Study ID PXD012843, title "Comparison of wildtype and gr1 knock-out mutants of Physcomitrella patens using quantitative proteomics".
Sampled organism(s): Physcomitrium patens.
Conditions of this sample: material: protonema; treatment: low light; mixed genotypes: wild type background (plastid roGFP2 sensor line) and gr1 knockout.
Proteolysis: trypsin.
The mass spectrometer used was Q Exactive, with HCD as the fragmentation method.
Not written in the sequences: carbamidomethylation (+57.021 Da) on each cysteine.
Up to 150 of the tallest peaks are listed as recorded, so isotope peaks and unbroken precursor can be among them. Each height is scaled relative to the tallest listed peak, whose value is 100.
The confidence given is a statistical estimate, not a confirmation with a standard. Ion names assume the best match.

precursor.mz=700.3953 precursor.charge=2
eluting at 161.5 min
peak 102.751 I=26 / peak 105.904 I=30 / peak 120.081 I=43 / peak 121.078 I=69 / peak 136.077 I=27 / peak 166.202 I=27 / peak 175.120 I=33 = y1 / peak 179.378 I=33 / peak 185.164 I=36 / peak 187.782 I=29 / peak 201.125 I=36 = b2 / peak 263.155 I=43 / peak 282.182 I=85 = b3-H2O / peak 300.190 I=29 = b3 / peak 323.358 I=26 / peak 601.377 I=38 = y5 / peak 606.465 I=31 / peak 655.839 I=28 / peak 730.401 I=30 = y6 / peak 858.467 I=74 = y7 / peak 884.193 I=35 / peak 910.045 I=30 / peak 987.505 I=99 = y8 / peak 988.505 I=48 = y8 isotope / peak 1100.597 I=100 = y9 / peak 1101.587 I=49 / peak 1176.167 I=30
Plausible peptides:
1) ISVLEQELEALR [high]
Chemical formula: C61H106N16O21; Calculated monoisotopic mass: 1398.7718 Da; Error: +3.0 ppm; Explained intensity: 49%; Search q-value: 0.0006; Protein: Uncharacterized protein (LOC112293578, A0A2K1J9K2); Protein's organism: Physcomitrium patens; Observed mass: 1398.776 Da